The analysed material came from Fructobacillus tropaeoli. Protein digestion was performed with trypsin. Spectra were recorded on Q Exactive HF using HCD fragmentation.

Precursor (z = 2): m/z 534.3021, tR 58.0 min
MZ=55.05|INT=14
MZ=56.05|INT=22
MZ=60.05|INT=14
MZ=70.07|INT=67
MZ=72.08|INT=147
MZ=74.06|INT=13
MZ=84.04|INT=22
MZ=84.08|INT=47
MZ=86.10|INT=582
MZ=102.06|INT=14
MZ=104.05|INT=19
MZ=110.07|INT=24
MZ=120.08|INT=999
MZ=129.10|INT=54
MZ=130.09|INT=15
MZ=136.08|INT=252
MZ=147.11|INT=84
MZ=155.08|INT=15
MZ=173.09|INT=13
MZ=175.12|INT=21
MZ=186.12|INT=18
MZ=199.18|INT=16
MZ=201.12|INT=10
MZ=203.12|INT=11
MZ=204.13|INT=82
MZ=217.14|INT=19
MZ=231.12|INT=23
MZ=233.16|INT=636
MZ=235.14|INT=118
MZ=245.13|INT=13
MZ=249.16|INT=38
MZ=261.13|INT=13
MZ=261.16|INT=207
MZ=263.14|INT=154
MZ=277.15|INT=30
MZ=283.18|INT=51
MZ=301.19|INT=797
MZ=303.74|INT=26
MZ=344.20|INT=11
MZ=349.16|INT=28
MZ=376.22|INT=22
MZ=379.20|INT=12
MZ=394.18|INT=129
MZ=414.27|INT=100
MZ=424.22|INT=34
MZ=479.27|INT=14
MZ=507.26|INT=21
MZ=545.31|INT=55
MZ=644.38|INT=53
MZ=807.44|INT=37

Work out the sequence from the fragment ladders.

A neutral mass of 1066.590 Da follows from the precursor at m/z 534.3021 with charge 2+.

Starting from water plus a proton (19.018), the y series reads from the C-terminus:
y1 147.11: +128.09 = K
y2 204.13: +57.02 = G
y3 301.19: +97.06 = P
y4 414.27: +113.08 = L/I
y5 545.31: +131.04 = M
y6 644.38: +99.07 = V
y7 807.44: +163.06 = Y
MH+ minus the last y ion: 260.16 = perhaps F + L/I (order unknown)

b ladder (N-terminus first), start = proton (1.007):
b2 261.16: +260.15 = perhaps F + L/I (order unknown)
b3 424.22: +163.06 = Y

Combined: <260.15>YVMLPGK. These steps give only the mass of each gap. L stands for leucine or isoleucine, which have the same mass.

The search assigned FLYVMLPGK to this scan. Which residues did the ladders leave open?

The gap of 260.15 is FL, calculated 260.152.
Whole peptide: calculated 1066.589 Da, measured 1066.590.

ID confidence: high
Peak annotations:
y(1) 147.11
y(2) 204.13
y(3) 301.19
y(4) 414.27
y(5) 545.31
y(6) 644.38
y(7) 807.44
b(2) 261.16
b(3) 424.22
y(1)-H2O 129.10
y(1)-NH3 130.09
y(2)-H2O 186.12
y(3)-H2O 283.18
a(2) 233.16
int. PG 155.08
int. VM-CO 203.12
int. ML-CO 217.14
int. VM 231.12
int. YV-CO 235.14
int. ML 245.13
int. LY-CO 249.16
int. YV 263.14
int. LY 277.15
int. VML 344.20
int. LYV 376.22
int. YVM 394.18
int. LYVM 507.26
immonium P 70.07
immonium V 72.08
immonium K-NH3 84.08
immonium L/I 86.10
immonium M 104.05
immonium F 120.08
immonium Y 136.08